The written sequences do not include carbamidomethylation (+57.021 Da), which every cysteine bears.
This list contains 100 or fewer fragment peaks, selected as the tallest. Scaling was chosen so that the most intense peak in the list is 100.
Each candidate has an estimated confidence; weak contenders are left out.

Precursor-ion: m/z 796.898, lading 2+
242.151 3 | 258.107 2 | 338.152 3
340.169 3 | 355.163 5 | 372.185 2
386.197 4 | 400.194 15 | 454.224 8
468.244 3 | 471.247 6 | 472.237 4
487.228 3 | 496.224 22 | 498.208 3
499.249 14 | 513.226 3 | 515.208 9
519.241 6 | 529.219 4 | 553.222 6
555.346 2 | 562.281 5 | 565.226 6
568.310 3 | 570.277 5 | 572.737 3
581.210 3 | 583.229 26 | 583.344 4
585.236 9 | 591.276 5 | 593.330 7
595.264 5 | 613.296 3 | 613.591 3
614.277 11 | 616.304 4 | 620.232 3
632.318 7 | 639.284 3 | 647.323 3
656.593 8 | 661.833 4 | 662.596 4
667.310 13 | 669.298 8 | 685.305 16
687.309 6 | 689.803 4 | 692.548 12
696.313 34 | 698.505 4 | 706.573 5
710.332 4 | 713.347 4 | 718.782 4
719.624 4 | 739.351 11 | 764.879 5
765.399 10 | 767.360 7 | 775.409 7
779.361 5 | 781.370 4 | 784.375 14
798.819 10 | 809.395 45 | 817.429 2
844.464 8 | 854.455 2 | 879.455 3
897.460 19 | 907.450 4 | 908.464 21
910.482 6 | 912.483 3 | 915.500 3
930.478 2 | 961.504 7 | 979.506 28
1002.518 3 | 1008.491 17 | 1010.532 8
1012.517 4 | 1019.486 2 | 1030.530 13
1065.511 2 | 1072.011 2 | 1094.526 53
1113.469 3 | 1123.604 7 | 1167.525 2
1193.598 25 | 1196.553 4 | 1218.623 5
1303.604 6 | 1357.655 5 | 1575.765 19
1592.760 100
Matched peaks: y5 (583.229), y6 +I (696.313), y7 +I (809.395), y8 +V (908.464), y9 +A (979.506), y10 +D (1094.526), y11 +V (1193.598), b5 (499.249), b6 +D (614.277), b7 +A (685.305), b8 +V (784.375), b9 +I (897.460), b10 +I (1010.532), y5-H2O (565.226), y6-CH4SO (632.318), y8-CH4SO (844.464), y9-CH4SO (915.500), y9-H2O (961.504), y10-CH4SO (1030.530), y13-NH3 2+ (710.332), b7-H2O (667.310), b8-NH3 (767.360), b9-H2O (879.455), a5 (471.247), p (1592.760)
Likeliest peptide: VGDQVDAVIISM(ox)DSK
Estimated confidence: confident, 99%
Alternatives: none close
PTMs: oxidation on M12
Formula: C66H113N17O26S
Monoisotopic mass: 1591.7763 Da
Intensity explained: 55%
Cleavages seen: 7 of 14
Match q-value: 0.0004
Precursor neutral mass: 1591.781 Da

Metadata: The digest was prepared with trypsin. Spectra were acquired on timsTOF Pro.